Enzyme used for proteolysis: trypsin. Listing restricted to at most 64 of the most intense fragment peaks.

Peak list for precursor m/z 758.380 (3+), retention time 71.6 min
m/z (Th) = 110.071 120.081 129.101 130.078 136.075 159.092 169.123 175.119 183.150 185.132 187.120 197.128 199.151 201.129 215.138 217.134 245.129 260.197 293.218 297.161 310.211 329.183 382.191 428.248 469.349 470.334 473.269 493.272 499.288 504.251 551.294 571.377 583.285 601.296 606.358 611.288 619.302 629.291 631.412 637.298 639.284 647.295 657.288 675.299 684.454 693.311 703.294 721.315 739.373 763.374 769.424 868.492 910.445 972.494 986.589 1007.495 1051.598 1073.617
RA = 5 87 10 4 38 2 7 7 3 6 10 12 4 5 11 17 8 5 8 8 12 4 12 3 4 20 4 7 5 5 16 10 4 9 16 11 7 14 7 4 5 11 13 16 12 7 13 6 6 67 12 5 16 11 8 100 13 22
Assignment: LTNVALSSDAFFPFPDNVYR 0.99
PTMs: none
Matched intensity: 54%
Bonds covered: 10 of 19
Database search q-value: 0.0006
Fragment matches: 120.081 = Imm-F; 136.075 = Imm-Y; 175.119 = y1; 197.128 = b2-18; 215.138 = b2; 217.134 = FP-28 internal; 245.129 = FP internal; 329.183 = b3; 382.191 = y6^2+; 428.248 = b4; 499.288 = b5; 504.251 = y8^2+; 551.294 = y4; 763.374 = y6; 910.445 = y7; 972.494 = b10; 1007.495 = y8